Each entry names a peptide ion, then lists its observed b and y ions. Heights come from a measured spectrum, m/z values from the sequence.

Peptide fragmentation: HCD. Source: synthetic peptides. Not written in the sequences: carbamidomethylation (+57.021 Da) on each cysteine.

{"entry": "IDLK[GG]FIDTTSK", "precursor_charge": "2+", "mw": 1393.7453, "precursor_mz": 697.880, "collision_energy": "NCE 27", "masses": [811.420, 583.824, 584.340, 641.338, 1053.557, 551.267, 664.351, 527.282, 229.118, 436.240, 731.409, 1166.642, 1281.668, 844.493, 234.145, 335.193, 959.520, 342.202, 147.113, 1060.567, 1248.647], "heights": [999, 789, 569, 390, 310, 300, 300, 200, 190, 170, 160, 140, 120, 100, 80, 70, 70, 60, 50, 20, 20], "ann": ["y7", "y9++", "b4", "y10++", "y8", "y5", "y6", "y8++", "b2", "y4", "b5", "y9", "y10", "b6", "y2", "y3", "b7", "b3", "y1", "b8", "b10"]}

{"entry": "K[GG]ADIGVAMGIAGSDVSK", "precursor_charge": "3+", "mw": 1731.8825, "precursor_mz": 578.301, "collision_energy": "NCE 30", "masses": [663.331, 592.294, 769.420, 833.436, 957.482, 698.383, 599.315, 776.415, 234.145, 964.477, 479.245, 385.214, 147.113, 333.213, 535.272, 900.461, 448.240, 542.293, 314.182, 349.695, 388.711, 429.209, 1035.514, 300.161, 450.734, 482.742, 535.787, 750.380], "heights": [999, 689, 609, 529, 500, 330, 180, 150, 130, 130, 120, 110, 80, 70, 70, 60, 50, 50, 30, 30, 30, 30, 30, 20, 20, 20, 20, 20], "ann": ["y7", "y6", "b7", "y9", "b9", "b6", "b5", "y8", "y2", "y10", "b9++", "b7++", "y1", "y3", "y5", "b8", "y4", "b4", "b2", "b6++", "y8++", "b3", "y11", "b5++", "b8++", "y10++", "b10++", "b15++"]}

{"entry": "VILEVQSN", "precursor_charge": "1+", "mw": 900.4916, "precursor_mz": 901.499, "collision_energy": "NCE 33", "masses": [455.286, 213.160, 326.244, 348.151, 554.355, 133.061, 220.093, 447.220, 682.413], "heights": [999, 799, 529, 220, 190, 180, 100, 100, 50], "ann": ["b4", "b2", "b3", "y3", "b5", "y1", "y2", "y4", "b6"]}

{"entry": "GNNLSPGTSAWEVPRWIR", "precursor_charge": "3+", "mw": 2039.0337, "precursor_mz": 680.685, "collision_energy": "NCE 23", "masses": [777.912, 821.428, 877.970, 286.115, 399.199, 486.231, 934.992, 172.072, 729.386, 650.352], "heights": [999, 779, 110, 100, 100, 90, 50, 40, 40, 20], "ann": ["y13++", "y14++", "y15++", "b3", "b4", "b5", "y16++", "b2", "y12++", "y10++"]}

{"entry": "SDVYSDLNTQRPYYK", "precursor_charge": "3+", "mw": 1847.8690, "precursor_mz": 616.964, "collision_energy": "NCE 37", "masses": [203.066, 1069.542, 147.113, 955.500, 692.846, 310.176, 774.378, 302.135, 591.817, 570.292, 726.393, 854.452, 1384.686, 649.330, 1182.627, 535.275, 1297.654, 823.912, 465.198, 478.253], "heights": [999, 669, 529, 500, 460, 370, 370, 360, 340, 300, 270, 250, 210, 190, 180, 160, 140, 70, 60, 50], "ann": ["b2", "y8", "y1", "y7", "y11++", "y2", "y12++", "b3", "y9++", "y4", "y5", "y6", "y11", "y10++", "y9", "y8++", "y10", "y13++", "b4", "y7++"]}

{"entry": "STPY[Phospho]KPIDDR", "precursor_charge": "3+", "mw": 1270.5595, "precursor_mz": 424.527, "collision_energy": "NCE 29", "masses": [542.247, 290.146, 615.310, 189.087, 175.119, 405.173, 743.405, 493.721, 986.434, 308.158, 518.257], "heights": [999, 450, 430, 190, 170, 170, 150, 120, 50, 40, 40], "ann": ["y8++", "y2", "y5", "b2", "y1", "y3", "y6", "y7++", "y7", "y5++", "y4"]}

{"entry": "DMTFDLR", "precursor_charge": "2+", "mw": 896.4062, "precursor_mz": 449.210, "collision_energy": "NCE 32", "masses": [288.203, 651.346, 550.298, 403.230, 247.075, 175.119, 348.122, 275.653, 326.177], "heights": [999, 839, 290, 210, 160, 110, 30, 20, 10], "ann": ["y2", "y5", "y4", "y3", "b2", "y1", "b3", "y4++", "y5++"]}

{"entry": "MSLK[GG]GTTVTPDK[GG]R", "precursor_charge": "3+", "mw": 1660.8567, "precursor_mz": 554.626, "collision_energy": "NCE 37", "masses": [629.337, 417.257, 730.384, 315.172, 532.284, 175.119, 219.080, 829.453, 1088.569, 365.696, 574.302, 631.323, 833.419, 732.371, 930.500, 517.271, 1031.548, 332.164, 932.487], "heights": [999, 929, 380, 280, 160, 100, 80, 80, 60, 50, 50, 50, 50, 40, 40, 20, 20, 10, 10], "ann": ["y4", "y2", "y5", "y4++", "y3", "y1", "b2", "y6", "y9", "y5++", "b4", "b5", "b7", "b6", "y7", "b9++", "y8", "b3", "b8"]}

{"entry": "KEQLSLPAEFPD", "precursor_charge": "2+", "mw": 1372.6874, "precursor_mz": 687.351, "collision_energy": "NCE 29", "masses": [231.098, 1143.604, 378.166, 699.404, 996.536, 675.298, 867.493, 499.287, 586.320, 398.732], "heights": [999, 160, 120, 120, 110, 50, 30, 20, 20, 10], "ann": ["y2", "b10", "y3", "b6", "b9", "y6", "b8", "b4", "b5", "b7++"]}

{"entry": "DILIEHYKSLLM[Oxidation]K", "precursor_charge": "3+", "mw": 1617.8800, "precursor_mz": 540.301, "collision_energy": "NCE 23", "masses": [695.892, 639.350, 229.118, 582.808, 342.202, 518.286, 607.348], "heights": [999, 260, 170, 80, 50, 30, 30], "ann": ["y11++", "y10++", "b2", "y9++", "b3", "y8++", "y5"]}

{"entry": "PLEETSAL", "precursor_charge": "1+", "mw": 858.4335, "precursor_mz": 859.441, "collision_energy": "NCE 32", "masses": [340.187, 469.229, 211.144, 570.277, 657.309, 728.346, 203.139, 391.219, 290.171, 520.261, 649.304], "heights": [999, 919, 679, 310, 150, 110, 60, 50, 40, 20, 20], "ann": ["b3", "b4", "b2", "b5", "b6", "b7", "y2", "y4", "y3", "y5", "y6"]}

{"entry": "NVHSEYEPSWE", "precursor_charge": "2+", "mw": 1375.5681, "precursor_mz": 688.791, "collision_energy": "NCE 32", "masses": [859.358, 334.140, 730.315, 518.225, 148.060, 351.178, 567.252, 1043.443, 438.210, 421.172, 647.267, 956.411, 1229.522, 214.119], "heights": [999, 420, 400, 340, 320, 310, 260, 240, 180, 70, 50, 50, 50, 20], "ann": ["b7", "y2", "b6", "y4", "y1", "b3", "b5", "b9", "b4", "y3", "y5", "b8", "b10", "b2"]}

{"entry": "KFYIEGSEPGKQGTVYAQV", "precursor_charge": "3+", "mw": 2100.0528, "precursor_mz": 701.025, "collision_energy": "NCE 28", "masses": [954.457, 811.415, 892.946, 246.145, 928.465, 118.086, 992.494, 552.318, 681.361, 825.414, 574.309, 738.382, 317.182, 761.880, 439.234, 480.245, 1236.626], "heights": [999, 869, 599, 470, 350, 300, 260, 230, 220, 210, 200, 160, 150, 130, 100, 90, 50], "ann": ["b8", "b15++", "b16++", "y2", "b17++", "y1", "b18++", "b4", "b5", "b7", "y11++", "b6", "y3", "b14++", "b3", "y4", "b11"]}